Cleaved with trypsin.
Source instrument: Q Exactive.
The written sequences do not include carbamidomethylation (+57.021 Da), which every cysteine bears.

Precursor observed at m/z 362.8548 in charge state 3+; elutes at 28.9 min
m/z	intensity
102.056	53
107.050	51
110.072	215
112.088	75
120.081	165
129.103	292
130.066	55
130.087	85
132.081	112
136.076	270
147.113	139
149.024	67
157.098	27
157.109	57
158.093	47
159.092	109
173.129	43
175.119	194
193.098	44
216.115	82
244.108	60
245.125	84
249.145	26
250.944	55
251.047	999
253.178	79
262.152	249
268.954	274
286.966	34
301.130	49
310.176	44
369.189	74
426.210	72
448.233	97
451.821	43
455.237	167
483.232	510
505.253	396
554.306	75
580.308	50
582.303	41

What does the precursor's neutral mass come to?
It comes to 1085.543 Da, via (m/z − 1.00728) × 3.

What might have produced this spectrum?
1. RPDGGVGWSR (secure)

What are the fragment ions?
immonium R-NH3: 112.088
y1-H2O: 157.109
y1-NH3: 158.093
immonium W: 159.092
y1: 175.119
y2-NH3: 245.125
y2: 262.152
b3: 369.189
b4: 426.210
y3: 448.233
a5: 455.237
b5: 483.232
y4: 505.253
a6: 554.306
b6: 582.303

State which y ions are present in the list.
y1, y2, y3 and y4.

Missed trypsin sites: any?
Missed sites: 0.